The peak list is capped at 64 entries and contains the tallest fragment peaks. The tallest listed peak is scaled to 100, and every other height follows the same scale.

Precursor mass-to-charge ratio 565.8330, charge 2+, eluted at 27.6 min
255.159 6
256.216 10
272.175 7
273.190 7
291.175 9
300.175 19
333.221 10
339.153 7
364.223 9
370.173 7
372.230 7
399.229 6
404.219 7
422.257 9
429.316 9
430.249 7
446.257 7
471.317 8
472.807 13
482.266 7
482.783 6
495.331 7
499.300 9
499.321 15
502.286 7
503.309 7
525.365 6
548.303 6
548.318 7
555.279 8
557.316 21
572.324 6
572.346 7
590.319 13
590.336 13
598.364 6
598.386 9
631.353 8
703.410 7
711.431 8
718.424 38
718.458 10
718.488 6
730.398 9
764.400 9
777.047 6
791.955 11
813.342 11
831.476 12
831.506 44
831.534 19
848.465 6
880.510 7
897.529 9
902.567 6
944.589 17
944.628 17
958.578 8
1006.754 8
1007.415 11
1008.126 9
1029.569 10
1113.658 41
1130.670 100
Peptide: WLLKQEVSK (99%)
Elemental formula: C53H87N13O14
Theoretical neutral mass: 1129.6495 Da
Observed mass: 1129.651 Da
Order taken from the database: Q5-E6, S8-K9
Interpreted peaks: 333.221 = y3, 590.319 = y5, 718.424 = y6, 831.506 = y7, 944.589 = y8, 472.807 = y8^2+, 300.175 = b2, 897.529 = b7, 880.510 = b7-17, 272.175 = a2, 557.316 = precursor-17^2+, 1130.670 = precursor

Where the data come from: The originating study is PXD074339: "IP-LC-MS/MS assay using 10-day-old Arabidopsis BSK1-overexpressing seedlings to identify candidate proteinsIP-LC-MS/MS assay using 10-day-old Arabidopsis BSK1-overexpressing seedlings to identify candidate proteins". The biological material was derived from Arabidopsis thaliana. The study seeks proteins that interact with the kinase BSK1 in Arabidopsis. Recorded for this sample: material: seedlings; time: 10 days; extract: anti-GFP immunoprecipitation. enzyme=trypsin. The spectra come from timsTOF Pro, and fragmentation was by CID.